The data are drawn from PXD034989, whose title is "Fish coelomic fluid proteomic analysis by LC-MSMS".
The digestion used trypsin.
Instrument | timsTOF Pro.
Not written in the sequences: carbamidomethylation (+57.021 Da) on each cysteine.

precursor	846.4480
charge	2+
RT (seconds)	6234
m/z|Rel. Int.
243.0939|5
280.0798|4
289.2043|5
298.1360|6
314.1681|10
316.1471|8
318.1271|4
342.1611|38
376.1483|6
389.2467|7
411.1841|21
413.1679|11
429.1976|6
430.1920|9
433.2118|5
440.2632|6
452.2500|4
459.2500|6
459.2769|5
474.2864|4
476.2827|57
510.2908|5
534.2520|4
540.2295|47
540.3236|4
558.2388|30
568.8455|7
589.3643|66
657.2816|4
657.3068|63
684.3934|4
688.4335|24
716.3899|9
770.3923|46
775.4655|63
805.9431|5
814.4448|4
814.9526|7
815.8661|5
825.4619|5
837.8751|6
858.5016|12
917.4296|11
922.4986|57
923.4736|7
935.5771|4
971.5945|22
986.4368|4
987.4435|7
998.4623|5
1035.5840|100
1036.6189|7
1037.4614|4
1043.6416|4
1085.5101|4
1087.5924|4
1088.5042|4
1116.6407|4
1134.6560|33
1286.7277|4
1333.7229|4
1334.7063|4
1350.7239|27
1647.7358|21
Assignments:
* 389.2467 = y3 +TIR
* 476.2827 = y4 +S
* 589.3643 = y5 +L
* 688.4335 = y6 +V
* 775.4655 = y7 +S
* 922.4986 = y8 +M(+15.99)
* 1035.5840 = y9 +L
* 1134.6560 = y10 +V
* 1350.7239 = y12 +SE
* 243.0939 = b2 +(+42.01)-AE
* 342.1611 = b3 +V
* 429.1976 = b4 +S
* 558.2388 = b5 +E
* 657.3068 = b6 +V
* 770.3923 = b7 +L
* 917.4296 = b8 +M(+15.99)
* 459.2500 = y4-NH3
* 858.5016 = y8-CH4SO
* 1116.6407 = y10-H2O
* 1286.7277 = y12-CH4SO
* 716.3899 = y13-H2O(2+)
* 411.1841 = b4-H2O
* 540.2295 = b5-H2O
* 986.4368 = b9-H2O
* 1085.5101 = b10-H2O
* 314.1681 = a3
* 814.4448 = p-CH4SO(2+)
* 316.1471 = internal EVS
* 814.9526 = p-CH4SO(2+) M+1
Sequence: (+42.01)-AEVSEVLM(+15.99)SVLSTIR, probability 0.99
Mods: acetylation on the N-terminus and oxidation on M8; Theoretical neutral mass: 1690.8811 Da; Mass error: +0.2 ppm; Explained intensity: 78%; Cleavages seen: 11 of 14; Precursor neutral mass: 1690.881 Da; Residues the ladder does not order: A1-E2, T13-R15